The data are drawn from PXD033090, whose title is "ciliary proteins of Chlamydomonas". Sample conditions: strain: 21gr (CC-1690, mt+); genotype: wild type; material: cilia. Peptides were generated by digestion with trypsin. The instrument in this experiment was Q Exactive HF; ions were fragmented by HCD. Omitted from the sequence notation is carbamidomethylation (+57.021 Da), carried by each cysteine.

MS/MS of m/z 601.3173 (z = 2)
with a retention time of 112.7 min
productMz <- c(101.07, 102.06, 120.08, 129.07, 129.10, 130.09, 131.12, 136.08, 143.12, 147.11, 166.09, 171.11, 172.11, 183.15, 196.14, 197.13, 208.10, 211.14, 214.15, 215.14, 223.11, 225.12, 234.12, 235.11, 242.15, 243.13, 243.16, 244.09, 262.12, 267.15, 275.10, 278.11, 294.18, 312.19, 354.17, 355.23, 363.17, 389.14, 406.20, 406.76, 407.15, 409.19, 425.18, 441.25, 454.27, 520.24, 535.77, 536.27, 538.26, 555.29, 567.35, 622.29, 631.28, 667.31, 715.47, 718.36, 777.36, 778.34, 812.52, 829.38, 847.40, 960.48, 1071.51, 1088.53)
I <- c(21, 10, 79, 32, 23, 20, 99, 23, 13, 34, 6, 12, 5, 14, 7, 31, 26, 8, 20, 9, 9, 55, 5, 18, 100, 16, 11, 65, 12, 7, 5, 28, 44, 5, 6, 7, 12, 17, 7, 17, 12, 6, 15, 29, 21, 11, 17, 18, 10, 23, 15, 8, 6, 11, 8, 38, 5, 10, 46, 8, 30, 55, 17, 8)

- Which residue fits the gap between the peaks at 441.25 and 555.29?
  They sit 114.04 apart, and that matches asparagine (N) (residue mass 114.04).

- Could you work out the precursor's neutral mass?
  Evaluating 2 × (m/z − 1.00728) gives 1200.620 Da.

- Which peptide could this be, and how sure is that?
  #1 IQLEYNFFK, 0.99

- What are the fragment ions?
  - y1, 147.11
- y2, 294.18
- y3, 441.25
- y4, 555.29
- y5, 718.36
- y6, 847.40
- y7, 960.48
- b2, 242.15
- b3, 355.23
- y1-H2O, 129.10
- y1-NH3, 130.09
- y4-NH3, 538.26
- y6-H2O, 829.38
- y8-NH3, 1071.51
- y8-H2O^2, 535.77
- b2-NH3, 225.12
- a2, 214.15
- internal-NF-CO, 234.12
- internal-NF, 262.12
- internal-YN, 278.11
- internal-LEY, 406.20
- internal-NFF, 409.19
- internal-YNF, 425.18
- internal-LEYN, 520.24
- Imm-Q, 101.07
- Imm-E, 102.06
- Imm-F, 120.08
- Imm-Y, 136.08
- y8-H2O^2+i, 536.27

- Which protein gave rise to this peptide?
  Calcium-transporting ATPase (CHLRE_02g145100v5, A0A2K3E3U6), residues 976 to 984.